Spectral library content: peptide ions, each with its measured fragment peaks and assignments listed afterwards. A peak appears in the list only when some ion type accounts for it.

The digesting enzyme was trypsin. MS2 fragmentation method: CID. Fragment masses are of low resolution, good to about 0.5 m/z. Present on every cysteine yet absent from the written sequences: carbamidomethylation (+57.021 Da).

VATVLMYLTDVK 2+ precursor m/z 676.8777
361.2 14 y3
462.2 21 y4
575.2 10 y5
627.4 20 y11++
668.0 100 p-H2O++
738.5 12 y6
869.4 11 y7
873.5 12 b8-H2O
974.6 13 b9-H2O
982.5 17 y8
992.5 10 b9
Estimated confidence: very high, 99%

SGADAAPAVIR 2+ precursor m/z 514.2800
216.0 6 b3
288.1 5 y2
331.1 15 b4
384.1 18 b5-H2O
387.4 4 y3
402.2 25 b5
403.1 4 b5 13C
455.2 19 b6-H2O
456.0 5 b6-H2O 13C
473.2 54 b6
474.1 13 b6 13C
505.0 49 p-H2O++
555.3 100 y5
556.4 23 y5 13C
626.4 53 y6
627.3 12 y6 13C
697.4 24 y7
698.4 6 y7 13C
740.3 7 b9
795.4 7 y8-NH3
812.5 18 y8
813.5 4 y8 13C
Estimated confidence: very high, 99%